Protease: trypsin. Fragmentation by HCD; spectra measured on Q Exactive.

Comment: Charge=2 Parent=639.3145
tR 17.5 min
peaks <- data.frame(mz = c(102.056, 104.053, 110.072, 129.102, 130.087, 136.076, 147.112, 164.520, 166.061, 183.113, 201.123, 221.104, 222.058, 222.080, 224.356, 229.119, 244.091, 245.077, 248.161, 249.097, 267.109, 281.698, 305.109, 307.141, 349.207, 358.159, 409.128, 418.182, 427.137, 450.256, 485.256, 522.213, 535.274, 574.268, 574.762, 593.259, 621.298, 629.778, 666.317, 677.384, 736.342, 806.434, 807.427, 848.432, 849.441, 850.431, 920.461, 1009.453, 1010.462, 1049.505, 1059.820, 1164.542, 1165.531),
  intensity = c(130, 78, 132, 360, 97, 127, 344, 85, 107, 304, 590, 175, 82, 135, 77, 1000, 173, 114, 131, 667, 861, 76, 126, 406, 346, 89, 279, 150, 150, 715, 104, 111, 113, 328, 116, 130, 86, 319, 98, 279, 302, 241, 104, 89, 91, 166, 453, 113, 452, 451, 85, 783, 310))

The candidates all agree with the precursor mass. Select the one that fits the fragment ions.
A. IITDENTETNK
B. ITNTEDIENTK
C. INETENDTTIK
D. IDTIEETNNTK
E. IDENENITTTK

Which one? E, IDENENITTTK. Matched b and y ions: 2 for A, 3 for B, 2 for C, 5 for D and 11 for E.

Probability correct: 99%
Labelled peaks: imm(E) 102.056, y1-H2O 129.102, y1-NH3 130.087, y1 147.112, a2 201.123, b2 229.119, internal EN 244.091, internal DE 245.077, y2 248.161, y3 349.207, b3 358.159, y4 450.256, y10-NH3++ 574.268, y6 677.384, y7 806.434, y8 920.461, y9 1049.505, y10 1164.542